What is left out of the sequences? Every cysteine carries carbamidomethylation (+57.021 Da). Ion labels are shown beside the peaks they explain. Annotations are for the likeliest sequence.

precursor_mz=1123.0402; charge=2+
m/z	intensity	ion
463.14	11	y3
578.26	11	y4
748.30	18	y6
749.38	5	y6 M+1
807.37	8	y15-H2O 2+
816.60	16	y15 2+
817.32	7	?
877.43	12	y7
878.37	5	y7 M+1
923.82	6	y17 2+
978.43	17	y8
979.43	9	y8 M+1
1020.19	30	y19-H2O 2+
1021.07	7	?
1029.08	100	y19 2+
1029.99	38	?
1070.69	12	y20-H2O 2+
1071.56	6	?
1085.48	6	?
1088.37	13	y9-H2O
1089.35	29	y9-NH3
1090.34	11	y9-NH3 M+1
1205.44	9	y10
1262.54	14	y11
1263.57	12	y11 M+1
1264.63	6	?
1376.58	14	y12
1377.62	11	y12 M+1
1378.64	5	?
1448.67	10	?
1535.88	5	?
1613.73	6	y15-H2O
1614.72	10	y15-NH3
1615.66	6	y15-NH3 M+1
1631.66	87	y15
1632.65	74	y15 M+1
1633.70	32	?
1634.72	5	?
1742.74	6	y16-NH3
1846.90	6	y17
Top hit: STPLSQPSANGVQTEGLDYDR(+10.01)
P(correct): 0.99
Mods: a heavy SILAC label on R21 | Theoretical neutral mass: 2244.0534 Da | Mass error: +5.5 ppm | Matched intensity: 82% | Bonds covered: 11 of 20 | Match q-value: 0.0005 | Observed mass: 2244.066 Da | Residues whose order the peaks leave open: S1-T2, P3-L4, S5-Q6, P7-A9, V12-Q13, G16-L17, Y19-R21

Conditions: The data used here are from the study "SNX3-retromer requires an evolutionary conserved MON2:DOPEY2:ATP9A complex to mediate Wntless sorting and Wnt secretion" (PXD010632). Source species: Homo sapiens. The sample: strain: RPE-1; material: cell lysate; extract: GFP nanotrap immunoprecipitation; silac channels: GFP (light), GFP-SNX3 (medium), GFP-SNX12 (heavy). Proteins were subjected to digestion with trypsin. For these measurements the instrument was LTQ Orbitrap Velos and fragmentation was done by CID. The fragment scans are low resolution (about ±0.5 m/z).